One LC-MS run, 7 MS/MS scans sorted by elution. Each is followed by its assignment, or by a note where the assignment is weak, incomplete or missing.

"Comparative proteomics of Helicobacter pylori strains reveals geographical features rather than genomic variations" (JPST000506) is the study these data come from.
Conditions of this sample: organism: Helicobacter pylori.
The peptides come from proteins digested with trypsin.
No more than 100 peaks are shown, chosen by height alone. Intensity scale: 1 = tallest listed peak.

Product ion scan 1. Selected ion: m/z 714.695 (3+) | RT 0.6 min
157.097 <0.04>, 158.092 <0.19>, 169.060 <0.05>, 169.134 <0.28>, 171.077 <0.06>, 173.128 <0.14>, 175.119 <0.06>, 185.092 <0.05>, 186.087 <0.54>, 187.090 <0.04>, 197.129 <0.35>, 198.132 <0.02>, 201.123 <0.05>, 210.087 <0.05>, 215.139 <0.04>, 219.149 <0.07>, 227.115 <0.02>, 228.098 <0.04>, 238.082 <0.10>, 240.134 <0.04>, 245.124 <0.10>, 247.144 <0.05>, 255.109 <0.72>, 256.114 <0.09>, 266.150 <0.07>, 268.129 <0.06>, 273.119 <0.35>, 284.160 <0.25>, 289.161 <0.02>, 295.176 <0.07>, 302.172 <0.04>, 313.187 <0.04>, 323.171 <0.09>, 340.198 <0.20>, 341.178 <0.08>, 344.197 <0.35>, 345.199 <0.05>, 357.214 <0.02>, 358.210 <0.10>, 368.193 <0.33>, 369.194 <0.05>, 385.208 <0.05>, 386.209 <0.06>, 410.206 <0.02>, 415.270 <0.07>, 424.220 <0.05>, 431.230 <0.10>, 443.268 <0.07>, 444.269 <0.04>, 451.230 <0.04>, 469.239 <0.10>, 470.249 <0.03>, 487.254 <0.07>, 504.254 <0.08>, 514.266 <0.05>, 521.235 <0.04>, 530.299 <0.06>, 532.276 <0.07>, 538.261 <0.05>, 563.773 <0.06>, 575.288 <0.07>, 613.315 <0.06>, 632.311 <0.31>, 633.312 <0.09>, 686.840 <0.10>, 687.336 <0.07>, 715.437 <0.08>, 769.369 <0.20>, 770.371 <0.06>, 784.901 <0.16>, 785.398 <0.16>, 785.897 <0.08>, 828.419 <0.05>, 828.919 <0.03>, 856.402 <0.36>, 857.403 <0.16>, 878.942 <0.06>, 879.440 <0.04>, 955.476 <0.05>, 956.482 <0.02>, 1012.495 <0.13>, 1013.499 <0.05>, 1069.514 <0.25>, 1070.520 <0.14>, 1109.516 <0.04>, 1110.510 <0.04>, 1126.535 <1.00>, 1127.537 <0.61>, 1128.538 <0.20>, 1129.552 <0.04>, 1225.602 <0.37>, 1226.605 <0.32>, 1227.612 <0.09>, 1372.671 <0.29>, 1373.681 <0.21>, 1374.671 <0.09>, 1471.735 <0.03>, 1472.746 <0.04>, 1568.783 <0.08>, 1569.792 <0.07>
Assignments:
175.12,y1
289.16,y2
504.25,y4
575.29,y5
632.31,y6
769.37,y7
856.40,y8
955.48,y9
1012.50,y10
1069.51,y11
1126.54,y12
563.77,y12^2
1225.60,y13
1372.67,y14
686.84,y14^2
1471.74,y15
1568.78,y16
784.90,y16^2
828.42,y17^2
878.94,y18^2
186.09,b2
273.12,b3
386.21,b4
487.25,b5
1109.52,y12-NH3
255.11,b3-H2O
368.19,b4-H2O
469.24,b5-H2O
158.09,a2
245.12,a3
358.21,a4
157.10,internal VG
169.13,internal PV-CO
173.13,internal SI-CO
185.09,internal SP
197.13,internal PV
201.12,internal SI
215.14,internal IT
219.15,internal VF-CO
247.14,internal VF
266.15,internal SPV-H2O
284.16,internal SPV
302.17,internal SIT
344.20,internal PVF
385.21,internal TSPV
431.23,internal SPVF
443.27,internal PVFV
187.09,b2 13C
198.13,internal PV 13C
256.11,b3-H2O 13C
345.20,internal PVF 13C
369.19,b4-H2O 13C
444.27,internal PVFV 13C
633.31,y6 13C
687.34,y14^2 13C
770.37,y7 13C
785.40,y16^2 13C
785.90,y16^2 13C2
828.92,y17^2 13C
857.40,y8 13C
879.44,y18^2 13C
956.48,y9 13C
1013.50,y10 13C
1070.52,y11 13C
1127.54,y12 13C
1128.54,y12 13C2
1226.61,y13 13C
1227.61,y13 13C2
1373.68,y14 13C
1472.75,y15 13C
1569.79,y16 13C
Leading candidate: [Carbamidomethyl]-AGSITSPVFVGGGVSHGATNNR (0.75)

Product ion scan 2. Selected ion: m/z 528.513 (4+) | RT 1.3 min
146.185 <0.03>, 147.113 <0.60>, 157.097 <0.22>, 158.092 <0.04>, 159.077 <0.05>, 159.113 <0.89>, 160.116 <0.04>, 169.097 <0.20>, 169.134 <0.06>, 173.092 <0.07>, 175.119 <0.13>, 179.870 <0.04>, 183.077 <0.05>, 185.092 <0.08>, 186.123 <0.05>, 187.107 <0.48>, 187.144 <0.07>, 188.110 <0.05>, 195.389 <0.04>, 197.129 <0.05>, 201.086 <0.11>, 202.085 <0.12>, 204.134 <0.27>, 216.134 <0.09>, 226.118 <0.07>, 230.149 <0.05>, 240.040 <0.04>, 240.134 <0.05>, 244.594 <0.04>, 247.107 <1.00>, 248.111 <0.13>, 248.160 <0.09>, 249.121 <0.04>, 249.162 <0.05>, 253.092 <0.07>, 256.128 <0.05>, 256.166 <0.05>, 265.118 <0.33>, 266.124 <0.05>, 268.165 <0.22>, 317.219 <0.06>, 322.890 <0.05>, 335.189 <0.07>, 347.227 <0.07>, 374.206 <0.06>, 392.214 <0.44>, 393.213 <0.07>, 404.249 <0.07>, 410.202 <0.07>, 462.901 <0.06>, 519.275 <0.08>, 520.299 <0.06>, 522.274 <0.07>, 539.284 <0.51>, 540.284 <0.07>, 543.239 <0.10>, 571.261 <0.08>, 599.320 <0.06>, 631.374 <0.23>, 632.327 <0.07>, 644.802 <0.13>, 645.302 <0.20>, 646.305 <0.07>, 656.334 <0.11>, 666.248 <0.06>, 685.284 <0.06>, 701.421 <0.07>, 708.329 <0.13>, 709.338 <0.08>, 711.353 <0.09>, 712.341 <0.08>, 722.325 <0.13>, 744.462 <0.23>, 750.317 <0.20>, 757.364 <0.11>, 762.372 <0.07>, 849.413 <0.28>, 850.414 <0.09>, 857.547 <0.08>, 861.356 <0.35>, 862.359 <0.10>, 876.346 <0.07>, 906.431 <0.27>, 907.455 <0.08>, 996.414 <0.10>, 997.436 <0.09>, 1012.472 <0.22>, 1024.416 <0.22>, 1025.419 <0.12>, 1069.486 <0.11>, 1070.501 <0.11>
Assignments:
204.13,y1
317.22,y2
159.11,y2^2
404.25,y3
519.28,y4
656.33,y5
410.20,y6^2
906.43,y7
1069.49,y8
187.11,b2
186.12,y1-H2O
169.10,b2-H2O
268.17,b3-H2O
543.24,internal PSKDD
188.11,b2 13C
Leading candidate: VSVPSKDDTIYSYHDSIK[Carbamidomethyl] (0.20); or VSVPSKDDTIYSYHD[Carbamidomethyl]SIK (0.10)

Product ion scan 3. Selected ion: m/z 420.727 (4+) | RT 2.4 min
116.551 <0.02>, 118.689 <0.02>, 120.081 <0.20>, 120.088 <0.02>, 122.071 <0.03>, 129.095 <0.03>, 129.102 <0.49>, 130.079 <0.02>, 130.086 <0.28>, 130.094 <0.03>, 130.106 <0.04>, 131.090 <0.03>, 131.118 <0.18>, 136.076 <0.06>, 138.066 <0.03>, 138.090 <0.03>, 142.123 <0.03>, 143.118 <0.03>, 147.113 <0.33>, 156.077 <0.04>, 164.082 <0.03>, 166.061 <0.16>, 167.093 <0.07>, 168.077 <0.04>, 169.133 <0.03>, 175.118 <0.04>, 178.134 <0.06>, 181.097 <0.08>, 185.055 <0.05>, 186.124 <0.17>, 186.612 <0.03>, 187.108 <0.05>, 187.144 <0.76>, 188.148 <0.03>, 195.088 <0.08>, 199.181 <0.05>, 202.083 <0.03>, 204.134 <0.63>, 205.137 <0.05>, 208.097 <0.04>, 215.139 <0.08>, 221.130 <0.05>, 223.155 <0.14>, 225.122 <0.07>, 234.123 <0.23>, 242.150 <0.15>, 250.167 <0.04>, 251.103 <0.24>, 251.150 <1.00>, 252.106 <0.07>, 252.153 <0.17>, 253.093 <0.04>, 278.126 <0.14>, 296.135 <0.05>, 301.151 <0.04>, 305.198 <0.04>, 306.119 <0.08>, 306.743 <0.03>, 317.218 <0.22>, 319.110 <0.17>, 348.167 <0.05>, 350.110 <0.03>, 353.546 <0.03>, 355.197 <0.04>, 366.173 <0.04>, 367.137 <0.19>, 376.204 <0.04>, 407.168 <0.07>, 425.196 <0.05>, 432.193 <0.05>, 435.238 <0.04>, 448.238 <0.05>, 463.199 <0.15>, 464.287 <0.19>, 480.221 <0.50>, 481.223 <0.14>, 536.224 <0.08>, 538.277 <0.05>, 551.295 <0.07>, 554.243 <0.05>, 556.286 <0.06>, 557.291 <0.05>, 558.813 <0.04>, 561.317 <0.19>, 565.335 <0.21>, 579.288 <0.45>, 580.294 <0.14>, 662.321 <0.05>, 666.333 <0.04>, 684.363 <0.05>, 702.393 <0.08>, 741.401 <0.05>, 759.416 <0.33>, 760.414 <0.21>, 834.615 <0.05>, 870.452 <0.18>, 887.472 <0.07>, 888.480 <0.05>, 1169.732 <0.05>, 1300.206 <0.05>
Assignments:
147.11,y1
204.13,y2
317.22,y3
464.29,y4
565.34,y5
702.39,y6
759.42,y7
887.47,y8
251.15,b2
366.17,b3
480.22,b4
579.29,b5
129.10,y1-H2O
130.09,y1-NH3
186.12,y2-H2O
187.11,y2-NH3
741.40,y7-H2O
870.45,y8-NH3
435.24,y8-H2O^2
348.17,b3-H2O
662.32,b6-H2O
223.16,a2
551.30,a5
167.09,internal GH-CO
187.14,internal TL-CO
195.09,internal GH
215.14,internal TL
242.15,internal LQ
253.09,internal HN[Deamidated]
278.13,internal GHT-H2O
296.14,internal GHT
367.14,internal HN[Deamidated]N
120.08,immonium F
131.09,y1-NH3 13C
188.15,internal TL-CO 13C
205.14,y2 13C
252.15,b2 13C
481.22,b4 13C
580.29,b5 13C
760.41,y7 13C
888.48,y8 13C
Leading candidate: LHN[Deamidated]NVTLQGHTFIGK (0.65); or LHNN[Deamidated]VTLQGHTFIGK (0.35)
Protein's organism: Helicobacter pylori

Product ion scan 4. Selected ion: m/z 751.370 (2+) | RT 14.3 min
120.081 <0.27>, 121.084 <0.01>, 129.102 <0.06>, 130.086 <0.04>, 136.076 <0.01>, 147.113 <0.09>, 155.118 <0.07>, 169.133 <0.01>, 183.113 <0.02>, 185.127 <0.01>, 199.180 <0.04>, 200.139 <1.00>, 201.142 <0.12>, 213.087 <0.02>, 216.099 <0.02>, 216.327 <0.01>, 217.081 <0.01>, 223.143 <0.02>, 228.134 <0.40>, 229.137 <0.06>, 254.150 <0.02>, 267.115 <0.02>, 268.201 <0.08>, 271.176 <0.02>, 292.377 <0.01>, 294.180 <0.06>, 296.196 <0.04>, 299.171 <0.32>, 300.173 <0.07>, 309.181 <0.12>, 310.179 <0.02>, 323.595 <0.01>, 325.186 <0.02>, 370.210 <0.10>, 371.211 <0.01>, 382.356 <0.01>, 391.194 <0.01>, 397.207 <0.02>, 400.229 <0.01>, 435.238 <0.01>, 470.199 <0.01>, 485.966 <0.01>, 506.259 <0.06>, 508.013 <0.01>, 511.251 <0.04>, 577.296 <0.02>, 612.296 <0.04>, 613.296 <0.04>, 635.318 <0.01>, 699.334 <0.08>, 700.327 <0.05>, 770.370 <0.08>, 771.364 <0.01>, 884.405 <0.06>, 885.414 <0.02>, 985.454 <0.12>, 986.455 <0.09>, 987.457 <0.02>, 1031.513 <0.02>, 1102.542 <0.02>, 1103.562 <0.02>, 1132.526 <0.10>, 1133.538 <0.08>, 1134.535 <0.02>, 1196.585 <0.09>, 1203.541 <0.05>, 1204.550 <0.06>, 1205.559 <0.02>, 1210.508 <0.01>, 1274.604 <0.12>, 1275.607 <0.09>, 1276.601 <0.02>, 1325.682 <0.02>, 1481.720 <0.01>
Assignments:
147.11,y1
310.18,y2
397.21,y3
511.25,y4
612.30,y5
699.33,y6
770.37,y7
884.41,y8
985.45,y9
1132.53,y10
1203.54,y11
1274.60,y12
228.13,b2
299.17,b3
370.21,b4
129.10,y1-H2O
130.09,y1-NH3
200.14,a2
271.18,a3
185.13,internal LA
216.10,internal TN
391.19,internal AAFT
120.08,immonium F
136.08,immonium Y
121.08,immonium F 13C
201.14,a2 13C
229.14,b2 13C
300.17,b3 13C
371.21,b4 13C
885.41,y8 13C
986.46,y9 13C
987.46,y9 13C2
1133.54,y10 13C
1134.54,y10 13C2
1204.55,y11 13C
1205.56,y11 13C2
1275.61,y12 13C
1276.60,y12 13C2
Leading candidate: [Carbamidomethyl]-GLAAFTNASTNSYK (0.70)

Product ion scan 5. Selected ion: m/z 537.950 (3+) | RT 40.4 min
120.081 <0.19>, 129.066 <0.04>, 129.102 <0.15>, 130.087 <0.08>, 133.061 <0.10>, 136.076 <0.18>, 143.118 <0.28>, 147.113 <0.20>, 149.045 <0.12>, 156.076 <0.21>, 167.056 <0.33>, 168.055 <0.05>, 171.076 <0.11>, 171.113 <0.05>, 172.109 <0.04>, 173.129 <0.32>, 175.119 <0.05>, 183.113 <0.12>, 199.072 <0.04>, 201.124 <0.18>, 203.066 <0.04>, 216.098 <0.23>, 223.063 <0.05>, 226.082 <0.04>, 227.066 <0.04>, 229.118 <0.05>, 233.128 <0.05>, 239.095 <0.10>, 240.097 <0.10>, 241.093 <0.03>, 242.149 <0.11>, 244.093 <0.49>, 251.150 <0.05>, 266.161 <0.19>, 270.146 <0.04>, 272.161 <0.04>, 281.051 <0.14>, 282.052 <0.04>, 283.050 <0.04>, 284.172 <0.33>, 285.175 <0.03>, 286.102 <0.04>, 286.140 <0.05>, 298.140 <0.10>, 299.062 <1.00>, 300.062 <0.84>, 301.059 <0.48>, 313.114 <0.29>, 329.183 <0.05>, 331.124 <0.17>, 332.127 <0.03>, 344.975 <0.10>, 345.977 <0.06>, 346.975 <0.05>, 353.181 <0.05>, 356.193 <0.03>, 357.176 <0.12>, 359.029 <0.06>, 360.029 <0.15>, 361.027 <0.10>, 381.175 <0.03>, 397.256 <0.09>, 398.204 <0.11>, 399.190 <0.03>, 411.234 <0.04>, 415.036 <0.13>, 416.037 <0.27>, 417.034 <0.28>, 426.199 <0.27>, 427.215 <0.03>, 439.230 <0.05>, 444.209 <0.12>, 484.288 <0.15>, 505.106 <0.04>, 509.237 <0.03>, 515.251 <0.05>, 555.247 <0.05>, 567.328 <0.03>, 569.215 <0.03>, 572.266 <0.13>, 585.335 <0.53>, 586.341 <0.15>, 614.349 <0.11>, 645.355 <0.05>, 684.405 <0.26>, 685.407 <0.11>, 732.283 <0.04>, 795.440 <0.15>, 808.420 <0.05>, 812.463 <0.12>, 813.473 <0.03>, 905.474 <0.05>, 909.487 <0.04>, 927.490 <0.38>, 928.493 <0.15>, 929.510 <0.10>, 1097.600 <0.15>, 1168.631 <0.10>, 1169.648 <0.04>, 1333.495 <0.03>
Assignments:
147.11,y1
284.17,y2
397.26,y3
484.29,y4
585.34,y5
684.41,y6
812.46,y7
927.49,y8
1097.60,y10
1168.63,y11
129.07,b1
244.09,b2
331.12,b3
444.21,b4
515.25,b5
572.27,b6
129.10,y1-H2O
130.09,y1-NH3
266.16,y2-H2O
567.33,y5-H2O
795.44,y7-NH3
909.49,y8-H2O
226.08,b2-H2O
313.11,b3-H2O
426.20,b4-H2O
216.10,a2
242.15,internal LAG
272.16,internal SLA
286.14,internal GID
329.18,internal QVT
357.18,internal IDQ
439.23,internal TSLH
285.18,y2 13C
332.13,b3 13C
586.34,y5 13C
685.41,y6 13C
813.47,y7 13C
928.49,y8 13C
Leading candidate: [Carbamidomethyl]-ADSLAGIDQVTSLHK (0.85)
Formula: C68H114N20O25
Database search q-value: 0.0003
Protein's organism: Helicobacter pylori
Order not fixed by the main ion series: none

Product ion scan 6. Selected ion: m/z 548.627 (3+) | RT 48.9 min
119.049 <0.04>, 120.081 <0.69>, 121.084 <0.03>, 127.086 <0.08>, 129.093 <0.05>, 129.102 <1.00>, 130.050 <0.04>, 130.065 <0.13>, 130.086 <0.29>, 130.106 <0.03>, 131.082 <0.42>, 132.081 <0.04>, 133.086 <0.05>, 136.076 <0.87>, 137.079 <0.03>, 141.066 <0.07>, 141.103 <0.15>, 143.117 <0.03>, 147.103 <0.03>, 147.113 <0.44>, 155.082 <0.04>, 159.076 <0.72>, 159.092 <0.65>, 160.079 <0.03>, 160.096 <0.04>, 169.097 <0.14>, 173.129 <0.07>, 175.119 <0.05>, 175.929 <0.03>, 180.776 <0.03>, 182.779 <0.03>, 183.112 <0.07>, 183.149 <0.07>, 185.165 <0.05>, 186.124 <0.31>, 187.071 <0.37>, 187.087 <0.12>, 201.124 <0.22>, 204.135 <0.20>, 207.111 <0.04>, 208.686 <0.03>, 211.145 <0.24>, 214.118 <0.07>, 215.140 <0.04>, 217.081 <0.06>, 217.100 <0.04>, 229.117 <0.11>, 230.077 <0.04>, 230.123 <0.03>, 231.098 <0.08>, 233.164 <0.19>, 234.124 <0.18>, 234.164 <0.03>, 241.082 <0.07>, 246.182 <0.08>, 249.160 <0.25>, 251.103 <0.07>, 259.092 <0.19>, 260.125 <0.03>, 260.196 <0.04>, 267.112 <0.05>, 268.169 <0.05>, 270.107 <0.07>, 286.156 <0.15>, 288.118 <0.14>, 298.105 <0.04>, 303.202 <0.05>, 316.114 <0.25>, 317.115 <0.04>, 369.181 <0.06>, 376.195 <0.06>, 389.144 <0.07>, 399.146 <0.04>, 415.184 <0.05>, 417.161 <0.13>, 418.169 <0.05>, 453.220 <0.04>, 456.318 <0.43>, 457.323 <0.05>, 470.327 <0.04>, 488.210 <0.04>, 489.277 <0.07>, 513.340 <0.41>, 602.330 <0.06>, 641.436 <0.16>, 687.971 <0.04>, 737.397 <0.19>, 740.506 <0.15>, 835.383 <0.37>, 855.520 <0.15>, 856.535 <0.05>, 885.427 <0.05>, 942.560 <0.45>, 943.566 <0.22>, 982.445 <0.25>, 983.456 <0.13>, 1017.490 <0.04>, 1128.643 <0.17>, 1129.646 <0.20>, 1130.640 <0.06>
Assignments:
147.11,y1
246.18,y2
456.32,y4
641.44,y5
740.51,y6
942.56,y8
1128.64,y9
159.08,b2
288.12,b3
417.16,b4
129.10,y1-H2O
130.09,y1-NH3
141.07,b2-H2O
270.11,b3-H2O
399.15,b4-H2O
131.08,a2
260.13,a3
298.11,internal GEE-H2O
316.11,internal GEE
389.14,internal WSD
415.18,internal GEEV
159.09,immonium W
160.08,b2 13C
160.10,immonium W 13C
317.12,internal GEE 13C
418.17,b4 13C
457.32,y4 13C
943.57,y8 13C
1129.65,y9 13C
1130.64,y9 13C2
Leading candidate: TGEEVWSDVK[Carbamidomethyl]PIVK (0.70)

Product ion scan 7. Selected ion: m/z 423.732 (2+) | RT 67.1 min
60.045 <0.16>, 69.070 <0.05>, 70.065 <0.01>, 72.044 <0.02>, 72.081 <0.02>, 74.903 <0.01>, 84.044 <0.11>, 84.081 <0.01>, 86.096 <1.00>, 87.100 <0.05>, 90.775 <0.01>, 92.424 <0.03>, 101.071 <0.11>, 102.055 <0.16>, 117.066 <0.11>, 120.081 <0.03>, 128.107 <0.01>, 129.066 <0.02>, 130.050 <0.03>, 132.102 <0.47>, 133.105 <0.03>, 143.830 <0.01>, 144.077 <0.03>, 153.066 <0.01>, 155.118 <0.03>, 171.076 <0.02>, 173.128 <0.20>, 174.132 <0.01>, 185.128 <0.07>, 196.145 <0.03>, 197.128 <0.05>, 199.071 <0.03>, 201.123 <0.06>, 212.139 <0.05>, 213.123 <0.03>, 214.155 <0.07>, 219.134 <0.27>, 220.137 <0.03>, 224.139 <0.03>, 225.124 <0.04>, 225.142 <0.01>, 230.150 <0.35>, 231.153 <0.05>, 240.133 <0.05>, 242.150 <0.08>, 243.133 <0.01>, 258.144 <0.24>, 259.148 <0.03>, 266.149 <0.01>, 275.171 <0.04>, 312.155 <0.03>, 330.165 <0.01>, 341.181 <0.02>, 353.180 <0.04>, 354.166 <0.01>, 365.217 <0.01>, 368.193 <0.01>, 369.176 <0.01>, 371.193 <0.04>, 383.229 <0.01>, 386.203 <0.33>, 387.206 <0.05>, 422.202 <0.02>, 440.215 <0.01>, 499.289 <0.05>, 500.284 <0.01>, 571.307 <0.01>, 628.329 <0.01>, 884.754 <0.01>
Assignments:
132.10,y1
219.13,y2
258.14,b2
386.20,b3
499.29,b4
628.33,b5
201.12,y2-H2O
330.17,y3-H2O
571.31,y5-H2O
240.13,b2-H2O
368.19,b3-H2O
369.18,b3-NH3
117.07,a1
230.15,a2
214.16,internal LQ-CO
225.12,internal IE-H2O
242.15,internal LQ
243.13,internal IE
353.18,internal QIE-H2O
371.19,internal QIE
60.05,immonium S
84.04,immonium E-H2O
86.10,immonium L/I
101.07,immonium Q
102.06,immonium E
87.10,immonium L/I 13C
133.11,y1 13C
220.14,y2 13C
231.15,a2 13C
259.15,b2 13C
387.21,b3 13C
Leading candidate: [Carbamidomethyl]-SLQIESI (0.60)